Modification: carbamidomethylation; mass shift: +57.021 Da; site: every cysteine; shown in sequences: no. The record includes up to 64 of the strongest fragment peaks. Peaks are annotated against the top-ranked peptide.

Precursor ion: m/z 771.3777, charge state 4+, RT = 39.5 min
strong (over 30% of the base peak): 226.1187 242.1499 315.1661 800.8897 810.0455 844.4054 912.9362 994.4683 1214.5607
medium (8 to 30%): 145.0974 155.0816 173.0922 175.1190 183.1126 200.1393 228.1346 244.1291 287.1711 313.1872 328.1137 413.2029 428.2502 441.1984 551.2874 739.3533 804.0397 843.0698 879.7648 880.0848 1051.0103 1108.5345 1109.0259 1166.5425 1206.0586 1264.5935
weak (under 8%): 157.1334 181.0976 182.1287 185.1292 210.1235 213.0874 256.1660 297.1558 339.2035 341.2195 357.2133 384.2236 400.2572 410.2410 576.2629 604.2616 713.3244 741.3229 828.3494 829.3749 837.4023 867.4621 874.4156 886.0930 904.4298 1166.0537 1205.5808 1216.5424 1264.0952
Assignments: {"a(2)": 145.10, "b(2)-H2O": 155.08, "internal AI-CO": 157.13, "b(2)": 173.09, "y(1)": 175.12, "internal AI": 185.13, "internal QV-CO": 200.14, "internal PD": 213.09, "b(3)-H2O": 226.12, "internal QV": 228.13, "internal IQ": 242.15, "b(3)": 244.13, "internal AAI": 256.17, "a(4)": 287.17, "b(4)-H2O": 297.16, "internal AIQ": 313.19, "b(4)": 315.17, "internal PDD": 328.11, "internal IQV": 341.22, "internal TAAI": 357.21, "internal AAIQ": 384.22, "a(5)": 400.26, "b(5)-H2O": 410.24, "internal LSPD": 413.20, "b(5)": 428.25, "internal PDDI": 441.20, "y(10)^2": 551.29, "internal PDDIY": 604.26, "y(19)^3": 739.35, "internal PDDIYH": 741.32, "y(14)^2": 800.89, "y(21)^3": 810.05, "y(22)^3": 843.07, "y(15)^2": 844.41, "b(9)": 867.46, "y(16)-NH3^2": 904.43, "y(16)^2": 912.94, "y(17)^2": 994.47, "y(18)^2": 1051.01, "y(19)^2": 1108.53, "y(21)-NH3^2": 1206.06, "y(21)^2": 1214.56, "y(22)^2": 1264.10, "y(22)^2 M+1": 1264.59}
Putative peptide: ATAAIQVPDDIYHSPSWEARESALSPDR
Confidence in the match: 99%
Close rivals: -
Modifications: none | Theoretical neutral mass: 3081.4792 Da | Mass error: +0.8 ppm | Share of listed intensity explained: 85% | Backbone bonds with an ion: 14 of 27 | Precursor neutral mass: 3081.482 Da | Order not fixed by the main ion series: A1-T2, P8-D9, P15-E18, A19-D27

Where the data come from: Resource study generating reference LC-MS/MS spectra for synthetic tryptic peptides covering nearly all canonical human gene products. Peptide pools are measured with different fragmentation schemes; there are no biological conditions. Sample conditions: run type: standard. MS2 fragmentation method: HCD. Sample: chemically synthesised peptides.